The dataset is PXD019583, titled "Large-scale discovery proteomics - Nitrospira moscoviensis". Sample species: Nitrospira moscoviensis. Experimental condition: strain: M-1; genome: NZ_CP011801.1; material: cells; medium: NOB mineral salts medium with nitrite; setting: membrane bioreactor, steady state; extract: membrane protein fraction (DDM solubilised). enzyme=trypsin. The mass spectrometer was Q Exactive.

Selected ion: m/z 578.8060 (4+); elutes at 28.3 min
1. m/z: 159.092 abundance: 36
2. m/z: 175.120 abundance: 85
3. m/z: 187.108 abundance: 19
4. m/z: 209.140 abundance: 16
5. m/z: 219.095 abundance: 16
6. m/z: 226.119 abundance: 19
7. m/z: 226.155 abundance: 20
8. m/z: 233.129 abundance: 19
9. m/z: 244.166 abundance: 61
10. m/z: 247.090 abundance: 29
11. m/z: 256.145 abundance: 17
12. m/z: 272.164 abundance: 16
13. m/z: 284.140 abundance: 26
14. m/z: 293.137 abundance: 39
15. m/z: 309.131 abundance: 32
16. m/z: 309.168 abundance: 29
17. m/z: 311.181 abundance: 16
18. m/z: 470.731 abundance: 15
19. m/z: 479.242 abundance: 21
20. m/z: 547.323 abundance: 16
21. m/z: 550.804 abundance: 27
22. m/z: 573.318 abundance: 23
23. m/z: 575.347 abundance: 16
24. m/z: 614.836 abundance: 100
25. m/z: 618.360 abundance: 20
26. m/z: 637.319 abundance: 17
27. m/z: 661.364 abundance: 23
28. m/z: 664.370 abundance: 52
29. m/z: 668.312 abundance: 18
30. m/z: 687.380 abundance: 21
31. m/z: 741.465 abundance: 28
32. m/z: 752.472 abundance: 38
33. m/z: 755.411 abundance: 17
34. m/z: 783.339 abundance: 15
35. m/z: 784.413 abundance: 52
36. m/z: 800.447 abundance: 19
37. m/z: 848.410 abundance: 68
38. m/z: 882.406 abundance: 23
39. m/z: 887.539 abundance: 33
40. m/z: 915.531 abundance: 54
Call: RVM[Oxidation]FSPNHVGAPWLEMIRR [probable]
Modified residues: oxidation on M3
Formula: C103H162N32O25S2
Precursor mass error: +5.1 ppm
Share of listed intensity explained: 42%
Bonds covered: 7 of 18
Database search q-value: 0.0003
Protein match: Plastocyanin-like domain-containing protein (NITMOv2_3660, A0A0K2GHG0)
Order not fixed by the main ion series: R1-S5, P6-N7, G10-A11, P12-E15, M16-R18
Labelled peaks:
- W immonium, 159.092
- y1, 175.120
- int. GAP, 226.119
- y8²⁺, 550.804
- b5-CH4SO, 573.318
- y4, 575.347
- y10²⁺, 614.836
- b5, 637.319
- y11²⁺, 664.370
- b7-CH4SO, 784.413
- y6-NH3, 800.447
- b7, 848.410